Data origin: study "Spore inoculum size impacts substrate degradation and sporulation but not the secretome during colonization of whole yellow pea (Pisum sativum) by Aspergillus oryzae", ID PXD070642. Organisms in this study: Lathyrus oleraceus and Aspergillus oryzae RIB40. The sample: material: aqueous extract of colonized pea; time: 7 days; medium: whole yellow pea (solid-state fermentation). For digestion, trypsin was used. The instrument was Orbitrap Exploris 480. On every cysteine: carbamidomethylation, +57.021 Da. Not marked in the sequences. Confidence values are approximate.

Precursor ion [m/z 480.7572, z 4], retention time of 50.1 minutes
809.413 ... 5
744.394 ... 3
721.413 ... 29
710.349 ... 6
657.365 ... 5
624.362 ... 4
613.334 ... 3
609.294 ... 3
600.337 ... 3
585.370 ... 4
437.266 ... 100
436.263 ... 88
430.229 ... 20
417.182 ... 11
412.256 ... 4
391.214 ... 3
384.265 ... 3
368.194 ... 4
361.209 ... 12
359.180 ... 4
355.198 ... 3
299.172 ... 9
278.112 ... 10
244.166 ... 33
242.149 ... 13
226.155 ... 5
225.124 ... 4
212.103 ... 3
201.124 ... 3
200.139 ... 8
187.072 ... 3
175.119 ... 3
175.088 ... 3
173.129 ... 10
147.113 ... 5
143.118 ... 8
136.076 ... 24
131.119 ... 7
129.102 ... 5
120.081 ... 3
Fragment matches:
ion	m/z
y1	175.119
y5	624.362
y6	721.413
y6(2+)	361.209
b2	201.124
b7	710.349
b8	809.413
a2	173.129
imm. Y	136.076
Call: SLSHIDGVYNIPNVHVR (90%)
Mods: none; Elemental formula: C85H134N26O25; Error: -0.9 ppm; Matched intensity: 20%; Backbone bonds with an ion: 6 of 16; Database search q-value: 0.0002